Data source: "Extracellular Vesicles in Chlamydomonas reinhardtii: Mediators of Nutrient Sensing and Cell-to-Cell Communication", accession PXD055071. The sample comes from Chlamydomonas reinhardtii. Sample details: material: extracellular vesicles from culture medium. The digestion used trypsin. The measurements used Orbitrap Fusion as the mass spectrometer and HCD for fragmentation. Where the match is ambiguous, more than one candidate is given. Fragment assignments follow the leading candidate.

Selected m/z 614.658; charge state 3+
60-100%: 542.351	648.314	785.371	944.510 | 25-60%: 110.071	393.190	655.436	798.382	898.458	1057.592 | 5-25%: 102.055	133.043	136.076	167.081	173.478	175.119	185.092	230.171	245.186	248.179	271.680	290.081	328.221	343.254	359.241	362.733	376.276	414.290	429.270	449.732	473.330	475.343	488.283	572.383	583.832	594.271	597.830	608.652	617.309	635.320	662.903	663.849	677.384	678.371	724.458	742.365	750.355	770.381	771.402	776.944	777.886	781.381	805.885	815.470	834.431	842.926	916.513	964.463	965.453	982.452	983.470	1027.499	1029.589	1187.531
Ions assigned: [(175.119, "y1"), (359.241, "y3"), (488.283, "y4"), (648.314, "y5"), (785.371, "y6"), (393.190, "y6^2"), (898.458, "y7"), (449.732, "y7^2"), (1027.499, "y8"), (1187.531, "y9"), (594.271, "y9^2"), (750.355, "y12^2"), (343.254, "b1"), (414.290, "b2"), (542.351, "b3"), (655.436, "b4"), (815.470, "b5"), (944.510, "b6"), (1057.592, "b7"), (597.830, "b8^2"), (742.365, "b10^2"), (777.886, "b11^2"), (834.431, "b12^2"), (916.513, "a6"), (608.652, "precursor-H2O^3"), (290.081, "int. C(cam)E"), (102.055, "imm. E"), (110.071, "imm. H"), (133.043, "imm. C(cam)"), (230.171, "intact tag")]
Likeliest peptide: (tmt)-LAQLC(cam)ELHC(cam)EALR (0.99)
PTMs: a TMT 6/10/11-plex tag on the N-terminus, carbamidomethylation on C5 and carbamidomethylation on C9; Molecular formula: C75[13C]4H133N22[15N]O23S2; Calculated monoisotopic mass: 1840.9491 Da; Matched intensity: 70%; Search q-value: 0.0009; Protein: Methyltransferase type 11 domain-containing protein (CHLRE_12g503650v5, A8IJL8); Protein positions: 87-99; Protein's organism: Chlamydomonas reinhardtii; Neutral mass: 1840.952 Da; Order taken from the database: none